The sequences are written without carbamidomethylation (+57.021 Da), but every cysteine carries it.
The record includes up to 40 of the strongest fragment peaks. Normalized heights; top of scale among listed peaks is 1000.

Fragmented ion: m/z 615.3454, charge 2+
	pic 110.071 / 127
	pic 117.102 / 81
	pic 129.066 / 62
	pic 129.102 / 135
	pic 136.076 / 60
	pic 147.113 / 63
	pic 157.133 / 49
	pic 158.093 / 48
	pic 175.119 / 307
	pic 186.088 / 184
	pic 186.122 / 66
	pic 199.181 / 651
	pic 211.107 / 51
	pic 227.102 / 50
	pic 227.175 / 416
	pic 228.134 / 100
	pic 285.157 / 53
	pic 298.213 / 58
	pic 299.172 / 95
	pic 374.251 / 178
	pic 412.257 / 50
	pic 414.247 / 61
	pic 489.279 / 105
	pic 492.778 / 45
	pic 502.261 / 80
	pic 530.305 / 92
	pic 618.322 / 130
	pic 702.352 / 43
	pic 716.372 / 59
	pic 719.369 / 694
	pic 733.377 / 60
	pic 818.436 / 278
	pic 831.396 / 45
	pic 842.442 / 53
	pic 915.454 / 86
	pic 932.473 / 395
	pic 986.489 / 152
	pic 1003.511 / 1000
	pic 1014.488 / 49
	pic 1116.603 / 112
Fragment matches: 175.119 is y1 | 374.251 is y3 | 489.279 is y4 | 618.322 is y5 | 719.369 is y6 | 818.436 is y7 | 932.473 is y8 | 1003.511 is y9 | 502.261 is y9^2 | 1116.603 is y10 | 227.175 is b2 | 298.213 is b3 | 412.257 is b4 | 158.093 is y1-NH3 | 915.454 is y8-NH3 | 986.489 is y9-NH3 | 199.181 is a2 | 186.088 is AN internal | 285.157 is ANV internal | 299.172 is LAN internal
Best hit: ILANVTEDAKR - 99%
Mods: none
Elemental formula: C52H92N16O18
Explained intensity: 79%
Cleavages seen: 9 of 10
Protein match: E3 ubiquitin-protein ligase RNF213 (RNF213, Q63HN8)
Position in protein: 1070-1080
Organism: Homo sapiens
Neutral mass: 1228.676 Da

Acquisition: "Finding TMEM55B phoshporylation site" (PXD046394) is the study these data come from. Species of origin: Homo sapiens. Conditions of this sample: strain: U2OS; material: cells; genotype: TMEM55B wild type-GFP expression (adenovirus); extract: GFP pull-down, gel band, chymotrypsin digest. Note that the data were acquired on Orbitrap Fusion Lumos with HCD fragmentation.